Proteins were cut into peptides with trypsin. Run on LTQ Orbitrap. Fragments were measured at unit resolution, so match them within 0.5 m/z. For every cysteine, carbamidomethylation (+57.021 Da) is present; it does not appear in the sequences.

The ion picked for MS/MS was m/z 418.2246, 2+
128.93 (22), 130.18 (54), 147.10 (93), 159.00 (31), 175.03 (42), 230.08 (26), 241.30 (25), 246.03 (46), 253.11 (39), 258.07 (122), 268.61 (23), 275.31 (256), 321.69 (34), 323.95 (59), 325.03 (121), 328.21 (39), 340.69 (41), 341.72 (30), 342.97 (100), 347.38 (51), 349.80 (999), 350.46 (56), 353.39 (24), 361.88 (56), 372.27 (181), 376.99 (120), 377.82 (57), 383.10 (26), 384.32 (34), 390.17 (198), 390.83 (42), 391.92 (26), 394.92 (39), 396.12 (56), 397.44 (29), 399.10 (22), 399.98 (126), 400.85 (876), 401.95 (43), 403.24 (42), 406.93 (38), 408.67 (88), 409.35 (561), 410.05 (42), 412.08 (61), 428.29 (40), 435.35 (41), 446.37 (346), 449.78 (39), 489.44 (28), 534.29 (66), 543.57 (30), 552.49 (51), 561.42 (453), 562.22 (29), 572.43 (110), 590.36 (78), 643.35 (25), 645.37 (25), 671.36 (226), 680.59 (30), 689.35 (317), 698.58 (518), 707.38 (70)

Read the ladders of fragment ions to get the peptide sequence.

With m/z 418.2246 and charge 2+, the precursor has a neutral mass of 834.435 Da.

The y series is read from the C-terminus and starts from water plus a proton (19.018):
y1 147.10: +128.08 = K/Q
y3 347.38: +200.28 = a gap, perhaps A + E, or L/I + S, or T + V
y4 446.37: +98.99 = V
y5 561.42: +115.05 = D
y6 698.58: +137.16 = H
Gap between the last y ion and the whole peptide (MH+): 136.86 = H

b ladder, read from the N-terminal end, beginning with a proton (1.007):
b2 275.31: +274.30 = a gap, perhaps C(+57.02) + N, or H + H
b3 390.17: +114.86 = D
b4 489.44: +99.27 = V
b5 590.36: +100.92 = T
b6 689.35: +98.99 = V
From the final b ion to the whole peptide (MH+ minus water): 128.08 = K/Q

The matched sequence, HHDVTVK, has a theoretical mass of 834.435 Da. Note that the steps do not separate K from Q.

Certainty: 99%
Annotated peaks: 130.18 = y1-NH3, 147.10 = y1, 275.31 = b2, 347.38 = y3, 349.80 = y6++, 372.27 = b3-H2O, 390.17 = b3, 409.35 = parent-H2O++, 446.37 = y4, 489.44 = b4, 561.42 = y5, 572.43 = b5-H2O, 590.36 = b5, 671.36 = b6-H2O, 689.35 = b6, 698.58 = y6